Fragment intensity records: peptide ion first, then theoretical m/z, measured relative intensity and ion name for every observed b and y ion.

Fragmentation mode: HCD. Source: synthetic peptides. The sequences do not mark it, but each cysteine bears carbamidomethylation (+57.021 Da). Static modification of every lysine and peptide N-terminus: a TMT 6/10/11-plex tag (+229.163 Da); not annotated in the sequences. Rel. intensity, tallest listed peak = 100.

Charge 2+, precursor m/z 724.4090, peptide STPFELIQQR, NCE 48
175.119,99 <y(1)>
303.178,21 <y(2)>
317.202,100 <b(1)>
418.250,86 <b(2)>
431.236,11 <y(3)>
515.303,1 <b(3)>
544.320,7 <y(4)>
657.404,14 <y(5)>
662.371,28 <b(4)>
786.447,5 <y(6)>
791.414,58 <b(5)>
904.498,10 <b(6)>
933.515,3 <y(7)>
1017.582,1 <b(7)>
1030.568,8 <y(8)>

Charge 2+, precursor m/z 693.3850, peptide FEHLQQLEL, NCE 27
261.145,2 <y(2)>
374.229,2 <y(3)>
378.716,2 <b(4)++>
442.745,18 <b(5)++>
502.287,4 <y(4)>
506.281,6 <b(2)>
506.774,98 <b(6)++>
563.316,67 <b(7)++>
627.838,100 <b(8)++>
630.346,3 <y(5)>
643.340,10 <b(3)>
756.424,12 <b(4)>
884.483,13 <b(5)>
1012.541,4 <b(6)>
1125.625,1 <b(7)>

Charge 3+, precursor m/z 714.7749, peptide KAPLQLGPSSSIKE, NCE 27
148.060,1 <y(1)>
294.218,2 <b(1)++>
329.736,12 <b(2)++>
378.263,3 <b(3)++>
434.805,22 <b(4)++>
488.779,30 <y(7)++>
498.834,100 <b(5)++>
505.318,20 <y(2)>
517.290,15 <y(8)++>
555.376,91 <b(6)++>
573.832,6 <y(9)++>
583.887,95 <b(7)++>
587.428,5 <b(1)>
618.402,9 <y(3)>
637.861,2 <y(10)++>
658.465,7 <b(2)>
675.929,12 <b(9)++>
705.434,16 <y(4)>
719.445,7 <b(10)++>
742.930,2 <y(12)++>
762.961,5 <b(11)++>
778.448,1 <y(13)++>
792.466,12 <y(5)>
819.503,3 <b(12)++>
868.602,4 <b(4)>
879.498,6 <y(6)>
976.551,21 <y(7)>
996.661,7 <b(5)>
1033.573,27 <y(8)>
1109.745,6 <b(6)>
1146.657,9 <y(9)>
1166.766,7 <b(7)>
1274.715,2 <y(10)>